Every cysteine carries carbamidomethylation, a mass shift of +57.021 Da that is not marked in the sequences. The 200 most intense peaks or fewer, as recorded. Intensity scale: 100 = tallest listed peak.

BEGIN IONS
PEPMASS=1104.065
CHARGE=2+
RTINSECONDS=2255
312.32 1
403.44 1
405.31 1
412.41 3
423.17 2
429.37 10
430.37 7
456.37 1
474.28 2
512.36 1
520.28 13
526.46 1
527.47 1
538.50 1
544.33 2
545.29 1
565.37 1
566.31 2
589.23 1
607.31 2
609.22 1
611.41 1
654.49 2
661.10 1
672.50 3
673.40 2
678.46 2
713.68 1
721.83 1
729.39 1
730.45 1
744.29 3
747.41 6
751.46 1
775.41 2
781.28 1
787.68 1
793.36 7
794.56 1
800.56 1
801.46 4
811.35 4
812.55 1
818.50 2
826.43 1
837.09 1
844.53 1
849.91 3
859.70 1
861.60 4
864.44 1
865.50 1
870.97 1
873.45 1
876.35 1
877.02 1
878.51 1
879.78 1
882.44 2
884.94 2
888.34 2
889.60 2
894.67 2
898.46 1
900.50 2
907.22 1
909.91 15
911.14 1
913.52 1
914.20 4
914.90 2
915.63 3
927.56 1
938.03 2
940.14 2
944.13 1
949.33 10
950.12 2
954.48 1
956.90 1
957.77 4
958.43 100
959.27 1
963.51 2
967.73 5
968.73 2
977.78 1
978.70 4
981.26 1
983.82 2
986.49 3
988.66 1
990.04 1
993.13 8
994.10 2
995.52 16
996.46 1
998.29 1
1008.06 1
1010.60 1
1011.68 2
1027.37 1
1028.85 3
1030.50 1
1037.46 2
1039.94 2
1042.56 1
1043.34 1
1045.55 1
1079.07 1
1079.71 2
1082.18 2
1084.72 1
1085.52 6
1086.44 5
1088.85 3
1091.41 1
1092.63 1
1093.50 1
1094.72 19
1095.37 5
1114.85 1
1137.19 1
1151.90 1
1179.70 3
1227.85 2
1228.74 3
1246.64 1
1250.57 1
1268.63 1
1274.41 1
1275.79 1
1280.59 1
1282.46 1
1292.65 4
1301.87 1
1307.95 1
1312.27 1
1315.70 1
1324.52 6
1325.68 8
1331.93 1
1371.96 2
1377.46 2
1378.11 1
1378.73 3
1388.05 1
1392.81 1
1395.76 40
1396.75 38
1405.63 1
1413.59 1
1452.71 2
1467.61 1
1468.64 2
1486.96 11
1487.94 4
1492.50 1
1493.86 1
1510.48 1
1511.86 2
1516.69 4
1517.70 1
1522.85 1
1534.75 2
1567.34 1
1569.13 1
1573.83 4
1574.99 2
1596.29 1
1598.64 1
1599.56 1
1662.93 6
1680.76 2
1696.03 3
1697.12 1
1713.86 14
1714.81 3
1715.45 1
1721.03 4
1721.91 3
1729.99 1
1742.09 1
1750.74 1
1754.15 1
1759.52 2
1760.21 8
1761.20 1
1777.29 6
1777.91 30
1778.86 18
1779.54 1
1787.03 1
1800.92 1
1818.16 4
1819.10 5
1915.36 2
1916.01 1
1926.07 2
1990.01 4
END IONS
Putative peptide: GM(ox)SPPPLDAPLSIIEKDPN(deam)AK
How sure: 0.98
Lower-ranked matches: none
Formula: C97H159N23O33S; Matched intensity: 43%; Backbone bonds with an ion: 12 of 20; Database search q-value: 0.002; Precursor neutral mass: 2206.115 Da; Residues whose order the peaks leave open: G1-S3, P6-D8, L11-S12, I14-E15, P18-N19, A20-K21
Annotated peaks: 958.43 y_18++; 1396.75 y_13+; 1777.91 b_17+; 1094.72 p-H2O++; 1778.86 b_17+ M+1; 995.52 b_19++; 909.91 y_17++; 1325.68 y_12+; 793.36 b_8-H2O+; 1662.93 b_16+; 1819.10 y_17+; 811.35 b_8+; 1516.69 b_15-H2O+; 1292.65 b_13+; 861.60 y_16++; 1990.01 b_19+; 1228.74 y_11+; 1378.73 y_13-H2O+; 1179.70 b_12+; 915.63 y_8+; 1534.75 b_15+; 1011.68 y_9-NH3+; 882.44 b_9+; 1517.70 b_15-H2O+ M+1

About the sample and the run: Taxon: Arabidopsis thaliana. Conditions of this sample: material: recombinant phototropin2 protein; genotype: wild type Phot2. The sample was digested using trypsin. Data were collected with CID fragmentation on LTQ Orbitrap. Low-resolution MS/MS; allow 0.5 m/z on fragment masses.